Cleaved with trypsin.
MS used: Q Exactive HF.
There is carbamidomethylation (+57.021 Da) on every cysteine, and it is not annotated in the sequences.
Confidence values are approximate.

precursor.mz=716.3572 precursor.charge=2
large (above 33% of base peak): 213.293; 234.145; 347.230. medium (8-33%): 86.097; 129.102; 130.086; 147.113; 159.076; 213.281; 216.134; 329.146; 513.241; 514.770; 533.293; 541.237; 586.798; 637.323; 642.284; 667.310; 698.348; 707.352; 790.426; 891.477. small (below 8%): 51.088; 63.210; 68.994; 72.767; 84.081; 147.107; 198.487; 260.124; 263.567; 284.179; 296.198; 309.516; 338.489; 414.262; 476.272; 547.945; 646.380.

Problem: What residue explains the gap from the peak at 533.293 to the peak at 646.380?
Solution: For a gap of 113.087, the match is leucine or isoleucine (L/I), with residue mass 113.084.

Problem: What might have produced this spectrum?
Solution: SATSGHTGSLGEISK, probability 0.99

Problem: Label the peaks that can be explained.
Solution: 147.11 (y1) | 234.15 (y2) | 347.23 (y3) | 476.27 (y4) | 533.29 (y5) | 646.38 (y6) | 790.43 (y8) | 891.48 (y9) | 514.77 (y10^2) | 586.80 (y12^2) | 637.32 (y13^2) | 159.08 (b2) | 260.12 (b3) | 541.24 (b6) | 642.28 (b7) | 129.10 (y1-H2O) | 130.09 (y1-NH3) | 216.13 (y2-H2O) | 329.15 (b4-H2O) | 513.24 (a6) | 707.35 (prec-H2O^2) | 84.08 (immonium K-NH3) | 86.10 (immonium L/I)